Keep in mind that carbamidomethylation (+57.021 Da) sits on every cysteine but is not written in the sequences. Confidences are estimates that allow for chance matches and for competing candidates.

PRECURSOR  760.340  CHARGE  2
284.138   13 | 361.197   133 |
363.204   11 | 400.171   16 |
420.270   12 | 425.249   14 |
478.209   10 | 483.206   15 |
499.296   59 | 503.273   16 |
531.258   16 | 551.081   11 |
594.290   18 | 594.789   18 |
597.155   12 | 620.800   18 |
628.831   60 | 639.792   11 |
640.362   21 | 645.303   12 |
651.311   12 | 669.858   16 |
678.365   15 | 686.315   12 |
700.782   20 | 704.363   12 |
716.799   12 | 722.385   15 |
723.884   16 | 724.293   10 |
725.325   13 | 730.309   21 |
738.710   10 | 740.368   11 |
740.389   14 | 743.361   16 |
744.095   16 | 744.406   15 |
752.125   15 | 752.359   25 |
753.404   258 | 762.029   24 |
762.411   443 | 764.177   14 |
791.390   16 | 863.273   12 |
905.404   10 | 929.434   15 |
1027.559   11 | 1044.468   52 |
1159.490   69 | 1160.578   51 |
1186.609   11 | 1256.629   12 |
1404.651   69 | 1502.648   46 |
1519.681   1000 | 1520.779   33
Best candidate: N(deam)DEVRDSQVDWR [firm, 98%]
Molecular formula: C62H94N20O25; Matched intensity: 50%; Bonds covered: 8 of 11; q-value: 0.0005; Residues whose order the peaks leave open: S7-V9, W11-R12
Peak assignments:
284.138   13 (?) | 361.197   133 (y2) |
363.204   11 (?) | 400.171   16 (b7-H2O++) |
420.270   12 (?) | 425.249   14 (?) |
478.209   10 (?) | 483.206   15 (?) |
499.296   59 (?) | 503.273   16 (?) |
531.258   16 (y8++) | 551.081   11 (?) |
594.290   18 (?) | 594.789   18 (?) |
597.155   12 (?) | 620.800   18 (?) |
628.831   60 (?) | 639.792   11 (?) |
640.362   21 (?) | 645.303   12 (y10++) |
651.311   12 (?) | 669.858   16 (?) |
678.365   15 (?) | 686.315   12 (y5-NH3) |
700.782   20 (?) | 704.363   12 (?) |
716.799   12 (?) | 722.385   15 (?) |
723.884   16 (?) | 724.293   10 (?) |
725.325   13 (?) | 730.309   21 (b6) |
738.710   10 (?) | 740.368   11 (?) |
740.389   14 (?) | 743.361   16 (?) |
744.095   16 (?) | 744.406   15 (?) |
752.125   15 (?) | 752.359   25 (?) |
753.404   258 (?) | 762.029   24 (?) |
762.411   443 (?) | 764.177   14 (?) |
791.390   16 (?) | 863.273   12 (?) |
905.404   10 (y7) | 929.434   15 (?) |
1027.559   11 (?) | 1044.468   52 (b9) |
1159.490   69 (b10) | 1160.578   51 (y9) |
1186.609   11 (?) | 1256.629   12 (?) |
1404.651   69 (y11) | 1502.648   46 (?) |
1519.681   1000 (p) | 1520.779   33 (?)

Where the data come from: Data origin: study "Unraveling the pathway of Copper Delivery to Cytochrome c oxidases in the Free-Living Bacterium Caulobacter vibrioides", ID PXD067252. Sample source (organism): Caulobacter vibrioides NA1000. The sample: strain: NA1000; material: whole cells. Cleavage enzyme: trypsin. What were the spectra measured on? timsTOF Pro.